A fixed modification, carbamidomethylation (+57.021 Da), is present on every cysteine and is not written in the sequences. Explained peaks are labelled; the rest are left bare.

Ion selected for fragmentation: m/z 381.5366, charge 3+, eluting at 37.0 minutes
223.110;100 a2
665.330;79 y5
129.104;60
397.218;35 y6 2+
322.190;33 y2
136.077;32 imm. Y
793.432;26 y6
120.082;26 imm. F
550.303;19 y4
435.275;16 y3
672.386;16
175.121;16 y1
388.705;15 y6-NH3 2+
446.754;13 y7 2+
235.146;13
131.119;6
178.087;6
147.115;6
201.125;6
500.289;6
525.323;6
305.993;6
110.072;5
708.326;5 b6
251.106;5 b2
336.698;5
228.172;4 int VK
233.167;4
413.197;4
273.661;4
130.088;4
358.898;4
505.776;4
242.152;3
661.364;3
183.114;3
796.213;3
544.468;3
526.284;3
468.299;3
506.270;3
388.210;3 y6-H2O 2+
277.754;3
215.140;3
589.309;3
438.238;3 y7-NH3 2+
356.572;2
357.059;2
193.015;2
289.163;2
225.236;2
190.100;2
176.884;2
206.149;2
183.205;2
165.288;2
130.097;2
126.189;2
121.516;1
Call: SYVKDDIFR
Reliability: confident
Modifications: none; Elemental formula: C52H79N13O16; Calculated mass: 1141.5768 Da; Explained intensity: 66%; Bond coverage: 7 of 8; Protein match: Sequestosome-1 (SQSTM1, Q13501); Position in protein: 88-96; Observed mass: 1141.588 Da; Stretches of unproven order: S1-Y2

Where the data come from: The sample was prepared from Homo sapiens. Acquired with HCD fragmentation.